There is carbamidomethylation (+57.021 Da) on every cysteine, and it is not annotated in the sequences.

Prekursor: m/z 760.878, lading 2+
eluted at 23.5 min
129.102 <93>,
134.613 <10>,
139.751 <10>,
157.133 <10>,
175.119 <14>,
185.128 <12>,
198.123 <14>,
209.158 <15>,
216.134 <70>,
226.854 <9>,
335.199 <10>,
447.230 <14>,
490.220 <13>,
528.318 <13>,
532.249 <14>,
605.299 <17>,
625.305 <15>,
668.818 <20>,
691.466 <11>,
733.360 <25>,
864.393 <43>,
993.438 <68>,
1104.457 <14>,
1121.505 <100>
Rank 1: ALSKQEMQSAGSQR (confident, 99%)
Mods: none
Intensity explained: 71%
Bond coverage: 9 of 13
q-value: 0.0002
Taxon: Homo sapiens
Order not fixed by the main ion series: A1-L2, S9-A10, G11-Q13
Annotation: 157.133 -> a2; 175.119 -> y1; 185.128 -> b2; 198.123 -> int. SK-H2O; 216.134 -> int. SK; 447.230 -> y4; 528.318 -> b5; 605.299 -> y6; 625.305 -> y11^2; 668.818 -> y12^2; 733.360 -> y7; 864.393 -> y8; 993.438 -> y9; 1104.457 -> y10-NH3; 1121.505 -> y10

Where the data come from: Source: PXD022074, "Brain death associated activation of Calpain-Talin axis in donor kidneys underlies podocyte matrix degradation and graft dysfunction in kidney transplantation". Biological source: Homo sapiens. Biopsies homogenised in RIPA with inhibitors; pools of five per outcome separated by SDS-PAGE, lanes cut into horizontal slices, in-gel reduction, alkylation and trypsin digestion; nano-UHPLC-MS/MS on Q Exactive HF, label-free. Experimental condition: run type: fraction series; material: kidney cortex biopsy, pooled; fraction: gel slice 15. The sample was digested using trypsin. The peptides were measured on Q Exactive HF.